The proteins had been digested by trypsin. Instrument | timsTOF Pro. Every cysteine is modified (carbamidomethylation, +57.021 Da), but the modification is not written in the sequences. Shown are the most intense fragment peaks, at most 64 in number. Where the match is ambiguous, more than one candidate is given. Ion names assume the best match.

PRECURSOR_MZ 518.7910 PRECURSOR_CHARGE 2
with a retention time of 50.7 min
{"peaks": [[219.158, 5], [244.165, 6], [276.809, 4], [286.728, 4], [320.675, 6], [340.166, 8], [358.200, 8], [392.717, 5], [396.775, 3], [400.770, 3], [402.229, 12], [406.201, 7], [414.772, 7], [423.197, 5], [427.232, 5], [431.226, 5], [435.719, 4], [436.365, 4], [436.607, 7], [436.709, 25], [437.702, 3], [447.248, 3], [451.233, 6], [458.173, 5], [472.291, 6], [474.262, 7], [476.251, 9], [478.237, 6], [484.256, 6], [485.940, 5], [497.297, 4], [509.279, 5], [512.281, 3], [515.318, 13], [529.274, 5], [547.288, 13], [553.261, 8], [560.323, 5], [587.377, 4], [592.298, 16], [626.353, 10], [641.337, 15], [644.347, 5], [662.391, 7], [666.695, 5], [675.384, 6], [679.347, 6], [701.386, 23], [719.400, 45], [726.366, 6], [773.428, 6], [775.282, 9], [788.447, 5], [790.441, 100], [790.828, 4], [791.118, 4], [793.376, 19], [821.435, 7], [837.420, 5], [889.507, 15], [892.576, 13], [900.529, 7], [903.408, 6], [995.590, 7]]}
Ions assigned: y2+ +PK at 244.17, y4+ +GT at 402.23, y5+ +I at 515.32, y6+ +F at 662.39, y7+ +G at 719.40, y8+ +A at 790.44, y9+ +V at 889.51, y5-H2O+ at 497.30, y7-H2O+ at 701.39, y8-NH3+ at 773.43
Call: FVAGFIGTPK
Certainty: 99%
Modifications: none; Theoretical neutral mass: 1035.5753 Da; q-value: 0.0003; Residues the ladder does not order: G7-T8, P9-K10